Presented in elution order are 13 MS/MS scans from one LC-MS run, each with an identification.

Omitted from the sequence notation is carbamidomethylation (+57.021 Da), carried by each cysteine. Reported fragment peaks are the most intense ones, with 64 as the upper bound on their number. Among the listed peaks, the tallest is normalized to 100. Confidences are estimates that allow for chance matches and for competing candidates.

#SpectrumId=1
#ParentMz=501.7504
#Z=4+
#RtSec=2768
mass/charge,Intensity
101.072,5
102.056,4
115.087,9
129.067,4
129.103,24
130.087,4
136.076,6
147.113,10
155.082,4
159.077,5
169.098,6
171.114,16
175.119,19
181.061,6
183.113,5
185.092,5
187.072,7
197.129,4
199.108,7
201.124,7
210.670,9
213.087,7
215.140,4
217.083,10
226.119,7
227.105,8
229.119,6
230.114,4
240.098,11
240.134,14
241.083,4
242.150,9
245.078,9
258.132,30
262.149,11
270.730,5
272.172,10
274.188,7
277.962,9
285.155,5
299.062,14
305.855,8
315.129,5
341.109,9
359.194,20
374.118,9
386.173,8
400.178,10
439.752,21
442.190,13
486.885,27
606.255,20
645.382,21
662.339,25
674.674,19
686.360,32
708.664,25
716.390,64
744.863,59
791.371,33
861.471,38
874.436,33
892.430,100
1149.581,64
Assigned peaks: 101.072: immonium Q, 102.056: immonium E, 129.103: y_1-18, 130.087: y_1-17, 147.113: y_1, 171.114: b_2, 242.150: b_3, 315.129: internal GEQ, 359.194: internal EKT, 662.339: y_5, 744.863: y_12-17^2+, 892.430: y_7
Possible sequences:
1. VAAAGEQEVEKTEEEKEK	good
Bonds covered: 5 of 17; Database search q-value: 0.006; Order taken from the database: V1-A2, A4-K11, T12-E13, E14-E17

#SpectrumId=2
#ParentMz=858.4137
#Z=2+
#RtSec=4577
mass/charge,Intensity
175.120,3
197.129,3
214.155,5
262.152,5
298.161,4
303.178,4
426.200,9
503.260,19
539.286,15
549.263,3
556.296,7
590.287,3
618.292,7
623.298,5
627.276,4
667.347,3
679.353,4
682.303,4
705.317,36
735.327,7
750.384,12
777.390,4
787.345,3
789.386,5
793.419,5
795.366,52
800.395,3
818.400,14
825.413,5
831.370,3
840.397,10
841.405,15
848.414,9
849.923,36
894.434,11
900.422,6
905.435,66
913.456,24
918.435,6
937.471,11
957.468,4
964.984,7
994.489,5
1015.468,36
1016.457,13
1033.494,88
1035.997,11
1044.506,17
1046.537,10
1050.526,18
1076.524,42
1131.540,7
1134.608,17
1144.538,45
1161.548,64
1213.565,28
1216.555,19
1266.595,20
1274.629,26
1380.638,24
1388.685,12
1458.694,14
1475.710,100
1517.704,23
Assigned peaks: 175.120: y_1, 303.178: y_2, 503.260: b_4, 623.298: b_5-17, 679.353: y_6, 750.384: y_7, 913.456: y_8, 1076.524: y_9, 1213.565: y_10
Possible sequences:
1. QFVQHYYATFGAQR	good
Bonds covered: 7 of 13; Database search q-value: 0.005; Order taken from the database: Q1-Q4, T9-A12
Likely co-fragmented peptide: QISNLQQSISDAEQR, charge 2, m/z 858.93; its peaks: 705.317: y_6, 818.400: y_7, 905.435: y_8, 1033.494: y_9, 1161.548: y_10, 1274.629: y_11, 1388.685: y_12, 1475.710: y_13

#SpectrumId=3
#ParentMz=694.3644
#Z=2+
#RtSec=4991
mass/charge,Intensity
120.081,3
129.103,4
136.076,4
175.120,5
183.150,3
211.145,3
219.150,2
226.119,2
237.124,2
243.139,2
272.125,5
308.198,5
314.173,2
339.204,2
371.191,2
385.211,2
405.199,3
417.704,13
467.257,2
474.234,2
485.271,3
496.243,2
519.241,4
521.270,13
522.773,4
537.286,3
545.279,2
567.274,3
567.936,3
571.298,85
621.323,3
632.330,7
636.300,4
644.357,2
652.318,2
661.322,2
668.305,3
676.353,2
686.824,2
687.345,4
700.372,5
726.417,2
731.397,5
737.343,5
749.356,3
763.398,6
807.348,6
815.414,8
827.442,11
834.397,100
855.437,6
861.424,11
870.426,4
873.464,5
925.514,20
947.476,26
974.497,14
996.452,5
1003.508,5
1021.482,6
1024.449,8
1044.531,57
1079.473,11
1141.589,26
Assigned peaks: 120.081: immonium F, 175.120: y_1, 183.150: internal PL-28, 211.145: internal PL, 219.150: a_2, 308.198: internal PPL, 417.704: y_8^2+, 521.270: y_5, 522.773: y_10^2+, 571.298: y_11^2+, 621.323: internal PPLPTD, 636.300: y_6, 737.343: y_7, 834.397: y_8, 947.476: y_9, 1044.531: y_10, 1141.589: y_11
Possible sequences:
1. FVPPLPTDASTSR	firm
Bonds covered: 8 of 12; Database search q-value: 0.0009; Order taken from the database: F1-V2, A9-S12
Likely co-fragmented peptide: EAALEAAVLNKEE, charge 2, m/z 693.86; its peaks: 272.125: b_3, 385.211: b_4, 405.199: y_3, 519.241: y_4, 632.330: y_5, 731.397: y_6

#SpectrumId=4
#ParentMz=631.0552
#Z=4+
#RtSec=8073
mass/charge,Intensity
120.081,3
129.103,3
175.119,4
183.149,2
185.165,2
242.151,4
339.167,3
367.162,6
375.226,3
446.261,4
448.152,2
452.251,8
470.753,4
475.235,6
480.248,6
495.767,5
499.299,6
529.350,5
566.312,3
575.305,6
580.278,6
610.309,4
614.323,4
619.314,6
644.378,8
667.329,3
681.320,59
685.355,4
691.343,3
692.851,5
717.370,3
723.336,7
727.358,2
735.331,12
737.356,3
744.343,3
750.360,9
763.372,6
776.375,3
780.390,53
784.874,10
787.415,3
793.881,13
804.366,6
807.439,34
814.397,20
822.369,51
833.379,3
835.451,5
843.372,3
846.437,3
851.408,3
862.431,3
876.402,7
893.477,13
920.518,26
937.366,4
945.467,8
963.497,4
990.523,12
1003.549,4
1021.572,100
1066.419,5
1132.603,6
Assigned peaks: 120.081: immonium F, 129.103: b_2^2+, 375.226: y_3, 446.261: y_4, 448.152: internal SCEA, 499.299: b_4-18, 575.305: y_5, 610.309: b_10-18^2+, 614.323: b_5-18, 619.314: b_10^2+, 692.851: b_11^2+, 735.331: y_6, 750.360: b_12^2+, 784.874: b_13-18^2+, 793.881: b_13^2+, 804.366: y_7-18, 822.369: y_7
Possible sequences:
1. KKPYDKNESFFDSISCEALDK	firm
Bonds covered: 10 of 20; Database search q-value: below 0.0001; Order taken from the database: P3-F10, L19-K21

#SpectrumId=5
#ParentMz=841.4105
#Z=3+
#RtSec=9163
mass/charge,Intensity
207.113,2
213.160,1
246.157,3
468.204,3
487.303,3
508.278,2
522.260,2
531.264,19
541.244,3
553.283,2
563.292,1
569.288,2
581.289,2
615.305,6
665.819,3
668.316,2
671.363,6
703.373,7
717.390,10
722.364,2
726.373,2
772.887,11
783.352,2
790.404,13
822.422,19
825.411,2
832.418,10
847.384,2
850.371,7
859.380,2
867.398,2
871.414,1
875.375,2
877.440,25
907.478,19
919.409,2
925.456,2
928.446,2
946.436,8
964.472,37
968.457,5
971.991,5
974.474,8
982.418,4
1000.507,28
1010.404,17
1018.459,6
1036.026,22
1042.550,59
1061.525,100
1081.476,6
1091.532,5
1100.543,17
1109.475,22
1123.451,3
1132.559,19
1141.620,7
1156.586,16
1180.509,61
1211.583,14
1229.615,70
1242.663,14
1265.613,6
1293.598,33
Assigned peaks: 207.113: a_2, 468.204: internal HCVA, 487.303: y_4, 522.260: y_10-18^2+, 531.264: y_10^2+, 615.305: y_12^2+, 703.373: y_6, 790.404: y_7, 850.371: b_7, 877.440: y_8, 964.472: y_9, 1010.404: b_8, 1018.459: b_19^2+, 1061.525: y_10, 1081.476: a_9, 1109.475: b_9, 1132.559: y_11, 1180.509: b_10, 1229.615: y_12, 1293.598: b_11
Possible sequences:
1. SFYDSIHCVALPAPSSSSEALQR	firm
Bonds covered: 12 of 22; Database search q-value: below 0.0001; Order taken from the database: S1-H7, S18-E19, A20-R23

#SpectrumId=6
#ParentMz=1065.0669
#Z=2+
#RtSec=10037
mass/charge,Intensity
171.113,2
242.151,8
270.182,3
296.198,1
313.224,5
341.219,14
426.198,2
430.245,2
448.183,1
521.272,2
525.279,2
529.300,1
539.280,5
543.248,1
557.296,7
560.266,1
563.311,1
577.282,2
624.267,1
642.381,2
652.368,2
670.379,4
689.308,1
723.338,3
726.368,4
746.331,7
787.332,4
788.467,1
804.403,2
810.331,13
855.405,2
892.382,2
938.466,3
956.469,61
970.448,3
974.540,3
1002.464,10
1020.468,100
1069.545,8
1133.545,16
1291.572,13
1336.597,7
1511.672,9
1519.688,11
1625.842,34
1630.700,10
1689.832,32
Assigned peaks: 171.113: b_2, 242.151: b_3, 270.182: internal VAV, 296.198: internal VVP, 313.224: a_4, 341.219: b_4, 557.296: internal PSASTL, 560.266: y_5-64, 624.267: y_5, 689.308: y_6-64, 746.331: y_7-64, 810.331: y_7, 956.469: y_9-64, 1002.464: y_9-18, 1020.468: y_9, 1133.545: y_10, 1625.842: y_16-64, 1689.832: y_16
Possible sequences:
1. AVAVVPSASTLIPIGEQM[Oxidation]DSK	good
Bonds covered: 8 of 20; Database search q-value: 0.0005; Order taken from the database: A1-V2, P6-L11, P13-I14, G15-E16, Q17-K21

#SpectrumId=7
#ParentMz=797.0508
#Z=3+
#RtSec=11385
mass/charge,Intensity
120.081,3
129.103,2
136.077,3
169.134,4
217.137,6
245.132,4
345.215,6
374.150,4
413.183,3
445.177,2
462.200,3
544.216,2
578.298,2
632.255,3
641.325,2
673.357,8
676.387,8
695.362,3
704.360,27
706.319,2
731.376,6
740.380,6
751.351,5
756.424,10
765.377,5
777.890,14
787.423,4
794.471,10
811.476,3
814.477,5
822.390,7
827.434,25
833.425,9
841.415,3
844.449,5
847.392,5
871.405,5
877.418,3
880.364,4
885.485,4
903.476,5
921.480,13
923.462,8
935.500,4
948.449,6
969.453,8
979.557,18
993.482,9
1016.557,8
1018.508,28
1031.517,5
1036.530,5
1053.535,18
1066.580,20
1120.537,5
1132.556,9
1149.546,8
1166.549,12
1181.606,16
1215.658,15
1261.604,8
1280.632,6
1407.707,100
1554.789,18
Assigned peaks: 120.081: immonium F, 129.103: y_1-18, 217.137: a_2, 245.132: b_2, 462.200: internal FDAQ, 695.362: y_13-18^2+, 704.360: y_13^2+, 777.890: y_14^2+, 811.476: y_7, 833.425: y_15-17^2+, 979.557: y_9, 1066.580: y_10, 1181.606: y_11, 1407.707: y_13, 1554.789: y_14
Possible sequences:
1. IMEFDAQFPEDSPAHLTALEK	good
Bonds covered: 7 of 20; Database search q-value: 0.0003; Order taken from the database: I1-M2, E3-Q7, P9-E10, P13-A14, H15-K21

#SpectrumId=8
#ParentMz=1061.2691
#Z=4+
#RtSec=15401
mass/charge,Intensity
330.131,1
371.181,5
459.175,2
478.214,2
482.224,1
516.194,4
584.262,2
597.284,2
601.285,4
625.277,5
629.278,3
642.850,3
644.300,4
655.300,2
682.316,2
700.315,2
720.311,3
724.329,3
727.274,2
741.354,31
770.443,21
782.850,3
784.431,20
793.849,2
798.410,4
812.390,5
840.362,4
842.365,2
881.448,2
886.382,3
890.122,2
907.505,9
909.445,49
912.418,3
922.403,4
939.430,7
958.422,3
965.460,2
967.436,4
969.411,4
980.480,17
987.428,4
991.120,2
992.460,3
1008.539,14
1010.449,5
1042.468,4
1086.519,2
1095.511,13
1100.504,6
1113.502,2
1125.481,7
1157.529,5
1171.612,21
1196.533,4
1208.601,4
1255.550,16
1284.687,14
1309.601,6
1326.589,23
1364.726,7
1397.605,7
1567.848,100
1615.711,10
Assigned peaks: 330.131: b_3, 459.175: b_4, 516.194: b_5, 601.285: a_6, 629.278: b_6, 642.850: y_12^2+, 700.315: b_7, 770.443: y_8, 784.431: y_15^2+, 907.505: y_9, 969.411: b_19-18^2+, 1008.539: y_10, 1171.612: y_11, 1284.687: y_12, 1567.848: y_15
Possible sequences:
1. AEEEGIACVEM[Oxidation]IAGVGEGHVNYETIPSVIYTHPEIAGVGK	good
Bonds covered: 11 of 39; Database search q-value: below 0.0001; Order taken from the database: A1-E3, C8-I25, P26-V28, P33-K40

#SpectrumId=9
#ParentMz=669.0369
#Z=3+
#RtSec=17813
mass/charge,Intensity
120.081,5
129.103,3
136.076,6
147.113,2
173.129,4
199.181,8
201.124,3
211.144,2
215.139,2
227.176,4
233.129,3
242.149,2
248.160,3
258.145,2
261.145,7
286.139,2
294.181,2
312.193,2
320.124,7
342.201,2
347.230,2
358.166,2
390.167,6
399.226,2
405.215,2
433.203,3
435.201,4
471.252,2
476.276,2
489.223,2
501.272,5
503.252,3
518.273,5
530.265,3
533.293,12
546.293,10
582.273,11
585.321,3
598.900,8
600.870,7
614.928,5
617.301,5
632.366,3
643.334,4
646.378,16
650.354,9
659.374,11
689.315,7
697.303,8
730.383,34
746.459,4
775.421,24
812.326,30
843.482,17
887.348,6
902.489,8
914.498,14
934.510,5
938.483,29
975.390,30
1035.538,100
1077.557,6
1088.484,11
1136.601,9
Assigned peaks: 120.081: immonium F, 129.103: y_1-18, 136.076: immonium Y, 147.113: y_1, 173.129: internal VT-28, 199.181: a_2, 201.124: internal VT, 211.144: internal LP, 215.139: internal LT, 227.176: b_2, 248.160: y_2, 258.145: y_5-18^2+, 286.139: internal GDL, 294.181: internal PLT-18, 312.193: internal PLT, 320.124: internal FGD, 347.230: y_3, 390.167: internal PYE, 399.226: internal LGEV, 476.276: y_4, 503.252: internal PYEL, 518.273: y_9^2+, 533.293: y_5, 546.293: b_5, 646.378: y_6, 659.374: b_6, 689.315: internal PYELGE, 775.421: y_7, 938.483: y_8, 1035.538: y_9
Possible sequences:
1. LIFGDLPLTPYELGEVTK	firm
Bonds covered: 12 of 17; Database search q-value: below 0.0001; Order taken from the database: F3-D5, P7-T9

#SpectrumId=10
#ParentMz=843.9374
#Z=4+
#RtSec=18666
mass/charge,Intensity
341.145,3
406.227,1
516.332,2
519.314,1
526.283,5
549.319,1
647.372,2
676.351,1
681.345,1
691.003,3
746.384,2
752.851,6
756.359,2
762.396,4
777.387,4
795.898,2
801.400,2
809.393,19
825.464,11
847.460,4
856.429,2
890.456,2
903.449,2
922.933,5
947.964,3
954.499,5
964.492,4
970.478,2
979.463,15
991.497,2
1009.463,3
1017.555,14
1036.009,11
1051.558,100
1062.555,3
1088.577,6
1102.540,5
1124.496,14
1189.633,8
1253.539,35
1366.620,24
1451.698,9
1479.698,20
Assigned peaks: 341.145: internal PEN, 406.227: y_4, 519.314: y_5, 691.003: b_17^3+, 752.851: b_12^2+, 762.396: b_19^3+, 809.393: b_13^2+, 847.460: y_8, 979.463: b_16^2+, 1017.555: y_10, 1036.009: b_17^2+, 1088.577: y_11, 1189.633: y_12
Possible sequences:
1. VM[Oxidation]KEEETRVEEQLPENLLTAGLNDVLTASK	good
Bonds covered: 10 of 29; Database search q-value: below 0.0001; Order taken from the database: V1-Q12, P14-N16, G21-L22, N23-V25, T27-K30

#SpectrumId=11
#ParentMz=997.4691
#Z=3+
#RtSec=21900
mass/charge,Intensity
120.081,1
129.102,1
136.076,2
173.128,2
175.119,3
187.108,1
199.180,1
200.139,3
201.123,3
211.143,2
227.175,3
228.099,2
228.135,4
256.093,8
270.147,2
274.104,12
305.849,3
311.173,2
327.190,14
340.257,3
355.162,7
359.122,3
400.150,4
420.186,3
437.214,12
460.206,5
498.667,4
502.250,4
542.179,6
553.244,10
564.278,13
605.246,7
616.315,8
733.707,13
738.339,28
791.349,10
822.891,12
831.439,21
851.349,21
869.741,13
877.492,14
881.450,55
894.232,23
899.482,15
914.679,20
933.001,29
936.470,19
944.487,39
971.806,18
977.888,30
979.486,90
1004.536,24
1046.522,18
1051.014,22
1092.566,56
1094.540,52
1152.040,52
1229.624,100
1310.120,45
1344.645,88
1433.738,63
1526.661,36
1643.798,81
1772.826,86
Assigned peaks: 120.081: immonium F, 173.128: internal TV-28, 175.119: y_1, 187.108: internal VS, 199.180: internal IL-28, 201.123: internal TV, 227.175: internal IL, 256.093: b_3-18, 274.104: b_3, 355.162: b_4-18, 420.186: y_3-17, 437.214: y_3, 460.206: b_5, 738.339: y_6, 979.486: y_8, 1051.014: y_18^2+, 1092.566: y_9, 1094.540: y_19^2+, 1152.040: y_20^2+, 1229.624: y_10, 1344.645: y_11, 1643.798: y_14, 1772.826: y_15
Possible sequences:
1. GDTVSDLDSSQIEAEVDHILQSVDFDR	firm
Bonds covered: 14 of 26; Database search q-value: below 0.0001; Order taken from the database: G1-T3, V4-S5, D6-L7, S10-I12, A14-V16, L20-Q21, S22-D24, F25-D26

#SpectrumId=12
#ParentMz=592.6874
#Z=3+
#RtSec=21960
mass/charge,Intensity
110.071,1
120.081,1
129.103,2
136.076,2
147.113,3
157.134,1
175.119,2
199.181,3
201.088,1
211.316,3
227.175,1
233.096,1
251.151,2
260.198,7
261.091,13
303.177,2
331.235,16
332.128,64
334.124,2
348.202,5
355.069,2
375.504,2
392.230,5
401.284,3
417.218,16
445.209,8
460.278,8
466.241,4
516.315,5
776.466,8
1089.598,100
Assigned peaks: 110.071: immonium H, 120.081: immonium F, 175.119: y_1, 199.181: a_2, 227.175: b_2, 251.151: internal LH, 348.202: internal PLH, 401.284: y_3, 516.315: y_4, 776.466: y_6, 1089.598: y_9
Possible sequences:
1. LLPLHLPTDFLDLLR	good
Bonds covered: 6 of 14; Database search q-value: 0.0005; Order taken from the database: P3-L6, P7-D9, F10-L11

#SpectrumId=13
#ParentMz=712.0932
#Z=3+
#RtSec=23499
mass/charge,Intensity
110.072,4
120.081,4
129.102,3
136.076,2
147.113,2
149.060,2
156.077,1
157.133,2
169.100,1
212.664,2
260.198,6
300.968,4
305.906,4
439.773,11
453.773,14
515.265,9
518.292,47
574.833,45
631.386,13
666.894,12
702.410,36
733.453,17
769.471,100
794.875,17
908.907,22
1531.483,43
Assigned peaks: 110.072: immonium H, 120.081: immonium F, 129.102: y_1-18, 147.113: y_1, 157.133: a_2, 260.198: y_2, 453.773: b_8^2+, 518.292: b_9^2+, 574.833: b_10^2+, 666.894: b_12^2+, 702.410: b_13^2+, 769.471: b_7
Possible sequences:
1. AILRFPAHELIAAMVAAVLK	good
Bonds covered: 8 of 19; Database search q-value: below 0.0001; Order taken from the database: A1-A7, I11-A12, M14-V18

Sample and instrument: Organisms in this study: Homo sapiens and Toxoplasma gondii RH. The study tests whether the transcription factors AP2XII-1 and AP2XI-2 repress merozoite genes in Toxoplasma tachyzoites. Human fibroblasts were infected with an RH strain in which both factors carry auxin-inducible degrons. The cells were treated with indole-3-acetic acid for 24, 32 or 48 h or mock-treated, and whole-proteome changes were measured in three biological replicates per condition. Recorded for this sample: strain: RH AP2XII-1 mAID / AP2XI-2 mAID; material: infected human foreskin fibroblast cells; genotype: AP2XII-1 and AP2XI-2 conditional double knockdown (auxin-inducible degron); treatment: indole-3-acetic acid (AP2 depletion); time: 48 h; medium: DMEM with 10% fetal bovine serum. The proteins had been digested by trypsin. Run on Q Exactive HF.